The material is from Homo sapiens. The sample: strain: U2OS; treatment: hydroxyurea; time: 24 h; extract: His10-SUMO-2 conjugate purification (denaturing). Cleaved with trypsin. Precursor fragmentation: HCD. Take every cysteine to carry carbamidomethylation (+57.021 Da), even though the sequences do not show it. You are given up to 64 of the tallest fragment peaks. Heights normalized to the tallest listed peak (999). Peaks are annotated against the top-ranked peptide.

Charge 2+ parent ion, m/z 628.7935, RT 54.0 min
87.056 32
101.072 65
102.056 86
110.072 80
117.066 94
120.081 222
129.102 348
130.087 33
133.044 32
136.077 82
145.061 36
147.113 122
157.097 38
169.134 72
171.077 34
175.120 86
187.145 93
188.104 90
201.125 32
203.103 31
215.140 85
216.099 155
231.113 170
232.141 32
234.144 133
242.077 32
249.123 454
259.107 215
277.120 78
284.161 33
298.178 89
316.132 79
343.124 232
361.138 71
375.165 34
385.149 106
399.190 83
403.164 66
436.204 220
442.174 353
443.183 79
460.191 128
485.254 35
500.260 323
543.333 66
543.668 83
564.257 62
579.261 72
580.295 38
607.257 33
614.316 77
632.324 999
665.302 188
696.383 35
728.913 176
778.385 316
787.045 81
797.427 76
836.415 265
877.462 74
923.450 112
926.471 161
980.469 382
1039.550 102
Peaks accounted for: 102.056 -> a1, 117.066 -> GS-CO internal, 120.081 -> imm. F, 129.102 -> y1-H2O, 130.087 -> y1-NH3, 145.061 -> GS internal, 147.113 -> y1, 234.144 -> y2, 249.123 -> a2, 259.107 -> b2-H2O, 277.120 -> b2, 284.161 -> PVS internal, 316.132 -> b3-H2O, 399.190 -> PVSD internal, 403.164 -> b4-H2O, 436.204 -> y4, 607.257 -> b6-H2O, 614.316 -> y6-H2O, 632.324 -> y6, 836.415 -> y8, 923.450 -> y9, 980.469 -> y10
Candidate: EFGSGFPVSDSK
Reliability: 0.85
Competing matches: EFGSGFPVSN[Deamidated]SK (0.05)
Formula: C56H81N13O20; Theoretical neutral mass: 1255.5721 Da; Explained intensity: 50%; Cleavages seen: 7 of 11